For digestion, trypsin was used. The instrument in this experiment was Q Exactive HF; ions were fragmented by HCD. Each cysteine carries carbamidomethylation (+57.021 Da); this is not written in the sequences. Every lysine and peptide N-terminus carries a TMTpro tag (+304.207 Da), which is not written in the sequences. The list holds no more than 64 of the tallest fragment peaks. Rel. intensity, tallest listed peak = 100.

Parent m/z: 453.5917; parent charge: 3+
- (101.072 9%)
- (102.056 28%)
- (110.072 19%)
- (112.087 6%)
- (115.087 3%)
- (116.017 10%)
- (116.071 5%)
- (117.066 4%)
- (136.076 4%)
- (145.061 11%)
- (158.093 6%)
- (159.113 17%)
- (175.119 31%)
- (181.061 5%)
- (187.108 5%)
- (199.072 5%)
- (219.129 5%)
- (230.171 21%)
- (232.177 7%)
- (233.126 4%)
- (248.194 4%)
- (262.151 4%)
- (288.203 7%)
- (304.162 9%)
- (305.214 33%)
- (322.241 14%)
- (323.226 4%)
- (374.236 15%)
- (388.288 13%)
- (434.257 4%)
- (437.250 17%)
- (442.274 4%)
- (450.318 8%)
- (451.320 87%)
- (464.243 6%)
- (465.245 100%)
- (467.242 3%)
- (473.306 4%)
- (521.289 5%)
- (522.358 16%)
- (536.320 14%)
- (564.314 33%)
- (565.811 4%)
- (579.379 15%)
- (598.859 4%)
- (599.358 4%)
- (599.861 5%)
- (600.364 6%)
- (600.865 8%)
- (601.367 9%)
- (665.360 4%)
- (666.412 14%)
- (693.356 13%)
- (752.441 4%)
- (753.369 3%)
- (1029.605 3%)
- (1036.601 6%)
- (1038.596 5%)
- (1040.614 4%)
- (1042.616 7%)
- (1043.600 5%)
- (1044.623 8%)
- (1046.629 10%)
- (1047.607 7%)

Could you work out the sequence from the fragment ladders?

The neutral mass is 1357.753 Da for the 3+ precursor at m/z 453.5917.

Stepping through the y ions from the C-terminus, beginning from water plus a proton (19.018):
y1 451.320: +432.302 = K(+304.21)
y2 522.358: +71.038 = A
y3 579.379: +57.021 = G
y4 666.412: +87.033 = S
Subtract the last y ion from the whole peptide (MH+): 692.35 = a stretch that the mass alone does not identify

Beginning at a proton (1.007), read the b ions from the N-terminus:
b1 465.245: +464.238 = C(+57.02) with the terminal +304.21
b2 564.314: +99.069 = V
b3 693.356: +129.042 = E

Spectrum assigned to CVESGAK (calc. 1357.752 Da).

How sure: almost certain
Identified fragments: 102.056 (imm E), 117.066 (internal-SG-CO), 145.061 (internal-SG), 305.214 (cleaved tag), 437.250 (a1), 451.320 (y1), 465.245 (b1), 522.358 (y2), 536.320 (a2), 564.314 (b2), 579.379 (y3), 665.360 (a3), 666.412 (y4), 693.356 (b3)